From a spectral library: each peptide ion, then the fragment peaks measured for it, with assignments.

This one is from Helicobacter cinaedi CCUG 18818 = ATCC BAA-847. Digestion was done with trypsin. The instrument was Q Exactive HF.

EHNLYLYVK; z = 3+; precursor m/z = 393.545
(110.072,4%) = Imm-H
(119.049,8%)
(129.102,13%) = y1-H2O
(130.086,14%) = y1-NH3
(136.076,100%) = Imm-Y
(147.113,27%) = y1
(147.126,1%)
(157.133,5%)
(159.092,1%)
(175.119,2%)
(183.150,1%)
(185.165,6%)
(200.140,1%)
(213.159,1%)
(221.103,4%)
(228.172,3%) = y2-H2O
(233.624,1%)
(235.144,15%) = int YV-CO
(246.181,21%) = y2
(249.099,11%) = b2-H2O
(249.160,15%) = int LY-CO
(252.109,2%) = int HN
(263.139,4%) = int YV
(266.126,4%)
(267.109,27%) = b2
(276.167,2%)
(277.154,18%) = int LY
(280.104,3%)
(292.645,2%)
(304.021,3%)
(306.640,1%)
(335.148,2%)
(357.248,2%)
(363.141,25%) = b3-H2O
(363.192,1%)
(365.193,1%) = int HNL
(375.178,1%)
(376.224,1%) = int LYV
(381.151,44%) = b3
(383.204,2%)
(383.698,3%)
(385.148,2%)
(409.245,20%) = y3
(413.227,2%)
(431.209,1%)
(440.222,1%)
(448.231,8%)
(448.754,1%)
(449.223,2%)
(466.241,6%) = a4
(476.227,11%) = b4-H2O
(494.236,19%) = b4
(499.193,3%)
(522.329,19%) = y4
(526.309,3%)
(612.278,2%)
(629.308,1%) = a5
(655.353,5%)
(657.299,5%) = b5
(685.393,1%) = y5
(766.385,2%)
(783.408,6%)
Assignment confidence: 0.99

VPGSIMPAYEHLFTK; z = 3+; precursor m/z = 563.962
(104.053,16%) = Imm-M
(110.072,18%) = Imm-H
(120.081,10%) = Imm-F
(127.087,10%) = int PG-CO
(129.102,25%) = y1-H2O
(130.086,17%) = y1-NH3
(136.076,42%) = Imm-Y
(141.102,10%) = int PA-CO
(147.113,19%) = y1
(155.082,23%) = int PG
(169.097,13%) = int PA
(169.133,23%) = a2
(173.129,14%) = int SI-CO
(197.129,9%) = b2
(199.181,5%)
(201.123,8%) = int SI
(217.137,6%)
(224.103,17%) = int PGS-H2O
(230.150,10%) = y2-H2O
(240.135,46%) = int GSI-H2O
(242.114,32%) = int PGS
(248.161,17%) = y2
(251.152,9%) = int HL
(258.146,18%) = int GSI
(304.011,14%)
(309.193,9%)
(313.188,5%)
(327.203,25%)
(337.188,18%)
(355.197,31%) = int PGSI
(380.200,8%)
(395.229,24%) = y3
(410.240,19%)
(430.173,8%) = int YEH
(458.242,7%)
(461.205,6%) = int PAYE
(468.229,15%)
(469.244,6%) = y7++
(481.255,6%)
(486.239,39%) = int PGSIM
(508.315,19%) = y4
(530.937,13%) = y14+++
(542.249,12%)
(544.282,8%) = y9-H2O++
(553.287,47%) = y9++
(585.306,8%) = b6
(598.261,18%) = int PAYEH
(618.804,12%) = y10++
(645.372,29%) = y5
(654.323,11%)
(711.344,27%) = int PAYEHL
(756.399,6%) = y6-H2O
(774.417,22%) = y6
(775.411,8%)
(858.415,18%)
(937.477,32%) = y7
(941.445,6%)
(959.461,9%)
(1008.518,22%) = y8
(1009.508,10%)
(1087.549,7%) = y9-H2O
(1105.569,100%) = y9
(1236.597,16%) = y10
(1237.616,9%)
Assignment confidence: 0.99

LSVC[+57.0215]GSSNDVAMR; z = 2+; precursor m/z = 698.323
(110.072,11%)
(116.071,4%)
(117.103,8%)
(129.102,13%)
(133.043,18%) = Imm-C(cam)
(136.062,6%)
(143.118,3%)
(147.113,4%)
(152.057,5%)
(159.113,9%)
(161.092,5%)
(166.086,5%)
(173.128,12%) = a2
(175.119,17%) = y1
(183.113,8%) = b2-H2O
(187.145,5%)
(189.087,8%)
(201.123,22%) = b2
(218.060,9%) = int C[+57.0215]G
(226.119,4%)
(228.135,5%)
(232.112,4%) = int VC[+57.0215]-CO
(232.141,4%)
(240.135,3%)
(260.108,8%) = int VC[+57.0215]
(282.181,20%) = b3-H2O
(284.161,6%)
(290.160,7%)
(305.091,5%) = int C[+57.0215]GS
(306.160,8%) = y2
(308.172,5%)
(312.049,4%)
(317.219,4%)
(377.197,16%) = y3
(404.197,5%)
(447.231,5%)
(476.265,26%) = y4
(518.270,11%)
(539.724,9%) = y10-H2O++
(540.219,5%) = y10-NH3++
(548.728,12%) = y10++
(573.198,5%)
(591.292,8%) = y5
(604.167,4%)
(634.298,6%)
(686.287,4%)
(705.333,12%) = y6
(792.367,28%) = y7
(864.363,14%)
(879.400,27%) = y8
(918.411,7%) = y9-H2O
(936.421,100%) = y9
(948.388,4%)
(979.390,12%)
(993.427,3%)
(1076.410,7%)
(1078.434,6%) = y10-H2O
(1079.417,9%) = y10-NH3
(1089.469,4%)
(1093.438,31%)
(1096.451,83%) = y10
(1195.515,12%) = y11
(1206.503,7%)
(1282.548,8%) = y12
Assignment confidence: 0.99

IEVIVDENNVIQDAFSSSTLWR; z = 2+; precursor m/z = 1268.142
(175.119,19%) = y1
(185.165,12%) = int VI-CO
(213.160,16%) = int VI
(215.139,9%) = a2
(229.118,4%) = int EV
(243.134,81%) = b2
(249.123,4%)
(304.022,3%)
(312.228,3%) = int VIV
(324.190,4%) = b3-H2O
(342.202,100%) = b3
(361.198,22%) = y2
(427.298,12%)
(441.271,15%) = int EVIV
(455.286,31%) = b4
(457.220,5%)
(473.161,4%) = int DENN
(474.282,9%) = y3
(509.332,4%)
(526.357,3%) = a5
(554.353,7%) = b5
(555.205,8%)
(556.294,4%)
(572.230,17%)
(575.332,10%) = y4
(586.269,5%)
(654.271,5%)
(662.363,14%) = y5
(667.326,3%)
(668.289,6%)
(669.392,4%)
(671.299,5%)
(685.325,8%)
(749.395,19%) = y6
(767.357,7%)
(784.382,8%)
(798.430,4%) = b7
(836.426,42%) = y7
(896.407,3%)
(912.478,4%)
(913.439,4%)
(983.494,27%) = y8
(1009.485,7%) = b9-NH3
(1026.515,8%) = b9
(1054.532,40%) = y9
(1108.551,4%) = b10-NH3
(1125.578,10%) = b10
(1169.558,31%) = y10
(1189.627,6%)
(1279.602,5%) = y11-H2O
(1280.592,10%) = y11-NH3
(1297.618,51%) = y11
(1392.681,4%) = y12-H2O
(1410.701,63%) = y12
(1420.688,5%)
(1509.768,13%) = y13
(1623.805,11%) = y14
(1681.861,8%)
(1720.825,3%) = y15-NH3
(1737.859,11%) = y15
(1866.915,7%) = y16
(1981.935,11%) = y17
(2081.001,4%) = y18
(2082.008,6%) = y18 isotope
Assignment confidence: 0.99

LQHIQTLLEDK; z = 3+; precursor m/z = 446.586
(101.071,10%) = Imm-Q
(110.072,48%) = Imm-H
(120.081,100%)
(129.102,66%) = y1-H2O
(130.087,33%) = y1-NH3
(136.076,14%)
(147.113,51%) = y1
(157.134,16%)
(166.086,11%)
(175.119,11%)
(187.144,22%) = int TL-CO
(199.180,12%)
(201.124,15%)
(204.135,17%)
(215.139,24%) = int TL
(221.104,16%)
(223.155,16%) = int HI-CO
(226.119,14%)
(229.119,8%)
(233.165,17%)
(242.151,8%) = b2
(243.134,15%) = int LE
(244.131,10%) = y2-H2O
(248.115,16%)
(249.098,49%)
(251.150,20%) = int HI
(252.110,14%)
(255.164,20%)
(262.140,95%) = y2
(266.125,13%) = int QH
(304.022,15%)
(351.205,8%)
(352.201,8%) = b6-H2O++
(358.161,12%) = int LED
(361.199,18%) = b6++
(362.179,13%) = b3-NH3
(367.137,9%)
(373.171,60%) = y3-H2O
(379.208,77%) = b3
(391.181,34%) = y3
(407.208,9%)
(459.256,8%)
(462.247,10%)
(490.243,12%)
(492.295,18%) = b4
(504.266,81%) = y4
(549.302,11%)
(565.269,10%)
(573.278,12%)
(591.292,8%)
(603.826,9%) = y10-H2O++
(617.350,20%) = y5
(620.359,13%) = b5
(664.330,9%)
(686.370,9%)
(703.389,22%) = b6-H2O
(704.382,13%)
(718.400,25%) = y6
(721.399,19%) = b6
(746.389,8%)
(779.356,11%)
(829.437,12%) = y7-NH3
(846.456,10%) = y7
(959.537,11%) = y8
Assignment confidence: 0.99